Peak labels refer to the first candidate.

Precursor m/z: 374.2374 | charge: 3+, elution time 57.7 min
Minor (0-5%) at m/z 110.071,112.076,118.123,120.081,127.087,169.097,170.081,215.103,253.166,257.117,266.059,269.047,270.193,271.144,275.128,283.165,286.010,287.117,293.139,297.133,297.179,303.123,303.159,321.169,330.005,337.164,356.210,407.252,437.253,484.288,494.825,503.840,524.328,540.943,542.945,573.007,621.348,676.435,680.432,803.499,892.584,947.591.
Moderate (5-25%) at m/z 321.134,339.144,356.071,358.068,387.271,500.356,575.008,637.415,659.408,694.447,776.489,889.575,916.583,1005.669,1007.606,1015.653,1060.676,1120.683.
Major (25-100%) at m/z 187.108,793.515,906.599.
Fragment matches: y7 = 906.599, y6 = 793.515, a2 = 187.108, y8 = 1005.669, y5 = 637.415, y4 = 500.356, y6-NH3 = 776.489, y7-NH3 = 889.575, y3 = 387.271, H immonium = 110.071, int(IR) = 270.193, b7-NH3++ = 437.253, b4 = 484.288, b5 = 621.348, b2 = 215.103, y8-NH3++ = 494.825, int(IRH) = 407.252
Candidate: DVIRHIRVI
Probability: 99%
Molecular formula: C50H89N17O12
Matched intensity: 59%
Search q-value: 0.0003
Protein's organism: Homo sapiens
Precursor neutral mass: 1119.690 Da

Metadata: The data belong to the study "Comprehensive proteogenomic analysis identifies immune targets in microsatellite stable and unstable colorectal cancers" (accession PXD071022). Sample: Homo sapiens. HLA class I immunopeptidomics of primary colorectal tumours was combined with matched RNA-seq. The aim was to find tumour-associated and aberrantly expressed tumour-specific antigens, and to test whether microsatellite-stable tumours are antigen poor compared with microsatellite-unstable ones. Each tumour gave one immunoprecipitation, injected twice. Sample details: material: primary tumor tissue (large intestine); clinical group: colorectal adenocarcinoma; extract: HLA class I peptides (W6/32 immunoprecipitation). Peptides analyzed as is, no protease digest. Recorded on Orbitrap Ascend.